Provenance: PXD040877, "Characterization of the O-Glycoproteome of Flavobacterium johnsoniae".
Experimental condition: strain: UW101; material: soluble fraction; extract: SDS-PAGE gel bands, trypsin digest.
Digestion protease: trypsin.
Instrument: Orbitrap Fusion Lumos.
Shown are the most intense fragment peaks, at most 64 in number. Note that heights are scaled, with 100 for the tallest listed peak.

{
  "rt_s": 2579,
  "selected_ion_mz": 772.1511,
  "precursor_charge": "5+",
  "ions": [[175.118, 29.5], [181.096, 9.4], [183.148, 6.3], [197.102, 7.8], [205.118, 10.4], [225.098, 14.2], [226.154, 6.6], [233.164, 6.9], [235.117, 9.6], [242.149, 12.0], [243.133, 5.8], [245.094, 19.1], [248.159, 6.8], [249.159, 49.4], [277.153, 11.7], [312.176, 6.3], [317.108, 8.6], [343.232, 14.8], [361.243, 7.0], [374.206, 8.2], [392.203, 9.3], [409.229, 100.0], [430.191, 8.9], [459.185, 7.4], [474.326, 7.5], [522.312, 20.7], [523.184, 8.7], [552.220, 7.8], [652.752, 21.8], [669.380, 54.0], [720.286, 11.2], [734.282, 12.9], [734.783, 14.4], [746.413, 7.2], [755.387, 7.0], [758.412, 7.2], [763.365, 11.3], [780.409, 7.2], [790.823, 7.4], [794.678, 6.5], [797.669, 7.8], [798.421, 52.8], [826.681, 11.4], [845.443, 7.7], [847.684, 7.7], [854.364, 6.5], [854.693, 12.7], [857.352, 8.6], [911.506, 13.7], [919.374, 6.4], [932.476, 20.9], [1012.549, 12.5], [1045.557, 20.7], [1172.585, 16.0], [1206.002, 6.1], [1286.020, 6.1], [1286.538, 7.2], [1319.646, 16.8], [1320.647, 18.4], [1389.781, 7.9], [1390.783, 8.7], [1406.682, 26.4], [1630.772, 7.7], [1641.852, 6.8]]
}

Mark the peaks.
y1	175.118
internal SH-CO	197.102
y3²⁺	205.118
internal SH	225.098
internal PH	235.117
internal QI	242.149
internal LE	243.133
internal PM[+15.9949]	245.094
a2	249.159
b2	277.153
y2	312.176
b3	374.206
y3-NH3	392.203
y3	409.229
y4	522.312
internal PM[+15.9949]YD	523.184
y5	669.380
y12-H2O²⁺	763.365
y6-H2O	780.409
b13²⁺	790.823
y6	798.421
y7	911.506
y8	1012.549
y9	1172.585
y10	1319.646
y10+i	1320.647
y11	1406.682
y13	1630.772

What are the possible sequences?
IYPM[+15.9949]YDWAHGQSDYLEQISHSFC[+57.0215]TLEFLPHR 0.99

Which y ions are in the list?
y1, y2, y3, y4, y5, y6, y7, y8, y9, y10, y11 and y13.

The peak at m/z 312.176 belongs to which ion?
m/z 312.176 is y2: the last 2 residues (HR), charge 1+.